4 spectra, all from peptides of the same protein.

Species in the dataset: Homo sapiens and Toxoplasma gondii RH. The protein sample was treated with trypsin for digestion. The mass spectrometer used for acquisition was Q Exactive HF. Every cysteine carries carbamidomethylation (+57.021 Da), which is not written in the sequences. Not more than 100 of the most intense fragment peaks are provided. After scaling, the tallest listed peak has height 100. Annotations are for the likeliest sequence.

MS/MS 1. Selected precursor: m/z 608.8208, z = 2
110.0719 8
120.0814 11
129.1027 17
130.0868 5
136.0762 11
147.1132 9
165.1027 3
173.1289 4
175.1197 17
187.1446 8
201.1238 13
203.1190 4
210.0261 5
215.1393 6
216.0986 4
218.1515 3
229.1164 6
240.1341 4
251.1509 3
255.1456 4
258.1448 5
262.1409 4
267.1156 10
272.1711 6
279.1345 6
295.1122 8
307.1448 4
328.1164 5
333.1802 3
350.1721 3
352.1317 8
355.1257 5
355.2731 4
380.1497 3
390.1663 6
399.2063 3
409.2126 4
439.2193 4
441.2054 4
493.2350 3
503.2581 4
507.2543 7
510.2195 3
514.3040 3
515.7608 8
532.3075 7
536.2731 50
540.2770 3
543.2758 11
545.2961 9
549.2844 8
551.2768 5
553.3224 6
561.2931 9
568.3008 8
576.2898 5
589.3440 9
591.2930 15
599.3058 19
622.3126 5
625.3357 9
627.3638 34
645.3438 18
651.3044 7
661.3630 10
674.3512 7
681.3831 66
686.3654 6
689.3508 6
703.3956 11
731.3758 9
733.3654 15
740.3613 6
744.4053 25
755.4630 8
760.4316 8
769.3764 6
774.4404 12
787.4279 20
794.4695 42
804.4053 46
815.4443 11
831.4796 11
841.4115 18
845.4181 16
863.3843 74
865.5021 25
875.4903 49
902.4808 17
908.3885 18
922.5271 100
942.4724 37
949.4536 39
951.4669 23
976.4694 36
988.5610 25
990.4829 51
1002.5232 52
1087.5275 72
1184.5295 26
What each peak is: 110.0719 is imm. H, 120.0814 is imm. F, 175.1197 is y1, 267.1156 is a2, 295.1122 is b2, 352.1317 is b3, 553.3224 is y4, 681.3831 is y6, 794.4695 is y7, 865.5021 is y8, 922.5271 is y9
Putative peptide: M(+15.99)FGALAGHLQR
Posterior probability: 98%
Alternatives: none in contention
Likely co-fragmented peptide: GEESAVMLEPR, charge 2, m/z 609.30; its peaks: 272.1711 is y2, 514.3040 is y4, 645.3438 is y5, 744.4053 is y6, 815.4443 is y7, 902.4808 is y8

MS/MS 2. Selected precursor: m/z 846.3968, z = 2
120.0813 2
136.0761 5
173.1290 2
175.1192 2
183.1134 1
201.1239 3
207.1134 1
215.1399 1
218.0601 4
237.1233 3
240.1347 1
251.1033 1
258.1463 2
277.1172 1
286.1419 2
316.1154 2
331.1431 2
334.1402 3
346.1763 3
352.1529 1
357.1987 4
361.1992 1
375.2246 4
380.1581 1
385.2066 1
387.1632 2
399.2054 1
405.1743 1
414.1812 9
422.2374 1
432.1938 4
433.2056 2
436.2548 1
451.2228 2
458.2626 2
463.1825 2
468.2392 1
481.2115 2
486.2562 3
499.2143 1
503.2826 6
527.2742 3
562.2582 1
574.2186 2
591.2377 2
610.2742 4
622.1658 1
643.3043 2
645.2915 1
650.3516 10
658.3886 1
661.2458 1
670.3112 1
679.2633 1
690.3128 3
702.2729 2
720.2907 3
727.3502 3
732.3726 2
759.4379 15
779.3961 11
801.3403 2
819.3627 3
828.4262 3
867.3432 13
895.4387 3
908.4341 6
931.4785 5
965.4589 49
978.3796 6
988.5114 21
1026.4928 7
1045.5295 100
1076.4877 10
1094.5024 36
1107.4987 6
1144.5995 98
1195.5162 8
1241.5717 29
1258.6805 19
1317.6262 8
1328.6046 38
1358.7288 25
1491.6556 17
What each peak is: 120.0813 is imm. F, 136.0761 is imm. Y, 173.1290 is a2, 183.1134 is b2-H2O, 201.1239 is b2, 258.1463 is y2-H2O, 316.1154 is EGE internal, 334.1402 is FEG internal, 346.1763 is b3-H2O, 352.1529 is TYS internal, 375.2246 is y3, 405.1743 is EFQ internal, 433.2056 is b4-H2O, 451.2228 is b4, 463.1825 is FEGE internal, 486.2562 is y4-NH3, 503.2826 is y4, 650.3516 is y5, 779.3961 is y6, 908.4341 is y7, 965.4589 is y8, 1076.4877 is y9-H2O, 1094.5024 is y9, 1241.5717 is y10, 1328.6046 is y11, 1491.6556 is y12
Putative peptide: VTYSFEGEEFQVEK
Posterior probability: 99%
Alternatives: none in contention
Likely co-fragmented peptide: GCITIVGGGDTAALVER, charge 2, m/z 844.94; its peaks: 175.1192 is y1, 218.0601 is b2, 331.1431 is b3, 432.1938 is b4, 658.3886 is y6, 759.4379 is y7, 988.5114 is y10, 1045.5295 is y11, 1144.5995 is y12, 1358.7288 is y14

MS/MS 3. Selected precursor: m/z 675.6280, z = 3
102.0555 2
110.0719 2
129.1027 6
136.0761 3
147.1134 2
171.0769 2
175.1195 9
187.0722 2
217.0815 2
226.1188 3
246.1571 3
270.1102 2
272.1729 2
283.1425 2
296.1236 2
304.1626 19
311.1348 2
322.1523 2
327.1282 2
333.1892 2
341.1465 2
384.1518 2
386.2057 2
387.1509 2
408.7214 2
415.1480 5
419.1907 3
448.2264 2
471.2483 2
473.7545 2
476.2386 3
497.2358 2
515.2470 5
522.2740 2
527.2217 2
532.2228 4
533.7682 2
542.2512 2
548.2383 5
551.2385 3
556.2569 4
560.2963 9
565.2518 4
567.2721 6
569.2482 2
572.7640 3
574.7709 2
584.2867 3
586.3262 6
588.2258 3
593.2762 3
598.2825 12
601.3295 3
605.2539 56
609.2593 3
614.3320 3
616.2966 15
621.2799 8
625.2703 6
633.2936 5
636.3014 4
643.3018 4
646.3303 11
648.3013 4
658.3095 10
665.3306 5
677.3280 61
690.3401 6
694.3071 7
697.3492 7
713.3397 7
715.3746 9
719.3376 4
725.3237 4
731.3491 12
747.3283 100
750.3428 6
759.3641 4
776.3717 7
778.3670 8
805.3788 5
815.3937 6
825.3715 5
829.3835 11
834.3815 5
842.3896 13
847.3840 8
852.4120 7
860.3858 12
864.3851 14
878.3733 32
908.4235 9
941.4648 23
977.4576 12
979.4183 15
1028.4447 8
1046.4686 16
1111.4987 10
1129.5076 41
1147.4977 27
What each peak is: 102.0555 is a1, 175.1195 is y1, 187.0722 is EG internal, 217.0815 is b2, 304.1626 is y2, 322.1523 is b6-NH3²⁺, 386.2057 is KAEG internal, 387.1509 is AEGE internal, 415.1480 is b4-H2O, 419.1907 is y3, 532.2228 is b5, 548.2383 is y4, 565.2518 is b11-H2O²⁺, 588.2258 is y5-NH3, 605.2539 is y5, 643.3018 is b6-NH3, 713.3397 is b7-H2O, 731.3491 is b7, 747.3283 is y7, 842.3896 is b8-H2O, 860.3858 is b8, 878.3733 is y8, 979.4183 is y9, 1028.4447 is b10-H2O, 1046.4686 is b10, 1129.5076 is b11-H2O, 1147.4977 is b11
Putative peptide: ESSEVKAEGETMAAGEDER
Posterior probability: 99%
Alternatives: none in contention

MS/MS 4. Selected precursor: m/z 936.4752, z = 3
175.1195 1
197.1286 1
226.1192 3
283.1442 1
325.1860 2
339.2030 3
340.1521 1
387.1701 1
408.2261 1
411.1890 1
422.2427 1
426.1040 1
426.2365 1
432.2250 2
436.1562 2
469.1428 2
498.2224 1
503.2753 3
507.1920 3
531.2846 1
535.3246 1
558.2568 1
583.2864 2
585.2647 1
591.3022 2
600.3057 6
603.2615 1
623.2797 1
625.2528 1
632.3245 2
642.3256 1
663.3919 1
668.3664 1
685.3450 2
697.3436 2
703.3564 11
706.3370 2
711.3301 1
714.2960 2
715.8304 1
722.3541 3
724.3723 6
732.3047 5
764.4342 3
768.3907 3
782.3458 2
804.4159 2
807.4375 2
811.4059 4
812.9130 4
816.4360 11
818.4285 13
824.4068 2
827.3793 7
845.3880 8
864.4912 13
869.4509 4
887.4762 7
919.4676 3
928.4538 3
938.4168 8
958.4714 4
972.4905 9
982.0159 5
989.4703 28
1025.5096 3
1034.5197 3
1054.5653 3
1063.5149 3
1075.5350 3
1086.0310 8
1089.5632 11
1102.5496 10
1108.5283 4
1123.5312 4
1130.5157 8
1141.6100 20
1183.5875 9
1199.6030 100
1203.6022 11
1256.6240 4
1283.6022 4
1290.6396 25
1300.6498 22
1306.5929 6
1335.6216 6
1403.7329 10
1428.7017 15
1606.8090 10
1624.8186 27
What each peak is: 175.1195 is y1, 197.1286 is PV internal, 226.1192 is PQ internal, 325.1860 is PVQ internal, 339.2030 is LPQ internal, 340.1521 is b3-H2O, 411.1890 is b4-H2O, 426.2365 is PVQT internal, 432.2250 is y4, 498.2224 is b5-H2O, 531.2846 is y5, 535.3246 is PQLPV internal, 591.3022 is y12-H2O²⁺, 600.3057 is y12²⁺, 603.2615 is b6, 642.3256 is y6-H2O, 706.3370 is y14-NH3²⁺, 714.2960 is b7-H2O, 732.3047 is b7, 804.4159 is y16-NH3²⁺, 812.9130 is y16²⁺, 827.3793 is b8-H2O, 845.3880 is b8, 869.4509 is y17²⁺, 982.0159 is y19²⁺, 989.4703 is y10, 1102.5496 is y11, 1183.5875 is b11, 1199.6030 is y12, 1283.6022 is y13-NH3, 1300.6498 is y13, 1428.7017 is y14, 1606.8090 is y16-H2O, 1624.8186 is y16
Putative peptide: ELDASSELPQLPVQTPLGNSAEVAADR
Posterior probability: 99%
Alternatives: none in contention

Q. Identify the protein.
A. Nuclear factor NF2 (BN1205_033970, B9PSF0, Toxoplasma gondii).

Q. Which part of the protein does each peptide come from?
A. ELDASSELPQLPVQTPLGNSAEVAADR (52-78), VTYSFEGEEFQVEK (79-92), MFGALAGHLQR (110-120), ESSEVKAEGETMAAGEDER (261-279).

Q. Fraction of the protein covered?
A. 71 of 313 residues (23%).